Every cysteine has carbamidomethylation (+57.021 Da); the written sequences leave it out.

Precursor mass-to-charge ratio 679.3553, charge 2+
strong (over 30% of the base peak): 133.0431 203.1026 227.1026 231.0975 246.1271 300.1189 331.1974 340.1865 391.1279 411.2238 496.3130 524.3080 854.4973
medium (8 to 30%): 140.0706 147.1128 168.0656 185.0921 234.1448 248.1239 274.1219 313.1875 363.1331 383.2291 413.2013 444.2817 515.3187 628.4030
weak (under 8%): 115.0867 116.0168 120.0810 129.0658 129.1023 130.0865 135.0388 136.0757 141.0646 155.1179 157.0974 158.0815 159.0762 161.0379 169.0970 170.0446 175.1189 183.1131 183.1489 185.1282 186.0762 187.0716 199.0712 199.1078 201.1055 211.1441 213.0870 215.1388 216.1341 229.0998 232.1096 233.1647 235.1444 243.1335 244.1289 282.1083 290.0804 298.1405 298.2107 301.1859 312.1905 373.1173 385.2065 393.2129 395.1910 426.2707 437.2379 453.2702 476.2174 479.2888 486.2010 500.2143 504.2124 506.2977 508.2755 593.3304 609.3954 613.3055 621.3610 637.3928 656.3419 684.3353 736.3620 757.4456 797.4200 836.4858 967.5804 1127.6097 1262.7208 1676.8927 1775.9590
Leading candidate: TECIPEIALPSK (confidence 0.99)
Modifications: only the fixed ones
Chemical formula: C59H100N14O20S
Precursor error: +0.1 ppm
Explained intensity: 75%
Cleavages seen: 10 of 11
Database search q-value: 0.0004
Precursor neutral mass: 1356.696 Da
Residues whose order the peaks leave open: T1-E2
Assignments: y1-H2O = 129.1023; y1-NH3 = 130.0865; C(cam) immonium = 133.0431; y1 = 147.1128; internal-PS-CO = 157.0974; internal-IP-CO = 183.1489; internal-PS = 185.0921; internal-IA = 185.1282; internal-PE-CO = 199.1078; a2 = 203.1026; internal-IP = 211.1441; b2-H2O = 213.0870; internal-EI-CO = 215.1388; y2-H2O = 216.1341; internal-PE = 227.1026; b2 = 231.0975; y2 = 234.1448; internal-EI = 243.1335; internal-CI-CO = 246.1271; internal-CI = 274.1219; internal-EC = 290.0804; internal-IAL = 298.2107; y3-H2O = 313.1875; y3 = 331.1974; internal-IPE = 340.1865; a3 = 363.1331; b3-H2O = 373.1173; b3 = 391.1279; internal-PEIA = 411.2238; y4-H2O = 426.2707; y4 = 444.2817; internal-IPEI = 453.2702; a4 = 476.2174; b4-H2O = 486.2010; internal-ECIP = 500.2143; b4 = 504.2124; y5 = 515.3187; internal-PEIAL = 524.3080; internal-PEIALP = 621.3610; y6 = 628.4030; y7 = 757.4456; y8-H2O = 836.4858; y8 = 854.4973; y9 = 967.5804; y10 = 1127.6097

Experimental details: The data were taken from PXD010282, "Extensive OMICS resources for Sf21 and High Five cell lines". Organisms in this study: Spodoptera frugiperda and Trichoplusia ni. The sample: strain: Sf21; material: cells; extract: tryptic peptides, high pH reversed-phase prefractionated; method: MaxQuant Andromeda peak list, HCD FTMS. Digested with trypsin. The software merged each recognised isotope cluster into one peak at charge 1.